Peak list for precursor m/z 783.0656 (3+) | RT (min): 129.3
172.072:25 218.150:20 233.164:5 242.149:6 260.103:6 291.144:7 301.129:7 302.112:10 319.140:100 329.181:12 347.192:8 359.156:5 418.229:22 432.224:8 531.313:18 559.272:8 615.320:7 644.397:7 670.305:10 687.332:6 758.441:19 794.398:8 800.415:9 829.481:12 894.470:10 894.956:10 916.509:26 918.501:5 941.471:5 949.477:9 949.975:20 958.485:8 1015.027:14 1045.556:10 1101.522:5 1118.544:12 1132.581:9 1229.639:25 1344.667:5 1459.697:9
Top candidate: NGFIQSLKDDPSQ[+0.9840]SANLLAEAK
Match confidence: high
Calculated monoisotopic mass: 2346.1703 Da
Error: +2.0 ppm
Intensity explained: 86%
Bond coverage: 17 of 21
Measured neutral mass: 2346.175 Da
Identified fragments:
218.150  y2
347.192  y3
418.229  y4
531.313  y5
644.397  y6
758.441  y7
829.481  y8
916.509  y9
1045.556  y10
1132.581  y11
1229.639  y12
615.320  y12++
1344.667  y13
1459.697  y14
794.398  y15++
958.485  y18++
1015.027  y19++
172.072  b2
319.140  b3
432.224  b4
1118.544  b10
329.181  y3-H2O
949.477  y18-H2O++
949.975  y18-NH3++
301.129  b3-H2O
302.112  b3-NH3
1101.522  b10-NH3
291.144  a3
242.149  IQ internal
359.156  KDD internal

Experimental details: The analysed material came from Arabidopsis thaliana. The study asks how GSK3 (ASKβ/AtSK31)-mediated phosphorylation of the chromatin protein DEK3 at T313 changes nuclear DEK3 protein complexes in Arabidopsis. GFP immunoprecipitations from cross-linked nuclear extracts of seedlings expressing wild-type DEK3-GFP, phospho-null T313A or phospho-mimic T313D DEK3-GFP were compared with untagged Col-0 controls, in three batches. The sample: material: seedling nuclei; time: 10 days old; genotype: DEK3-GFP wild type; treatment: GFP immunoprecipitation; extract: anti-GFP pull-down of cross-linked nuclear extract. The peptides result from digestion with trypsin. Mass spectrometer Q Exactive, fragmentation HCD.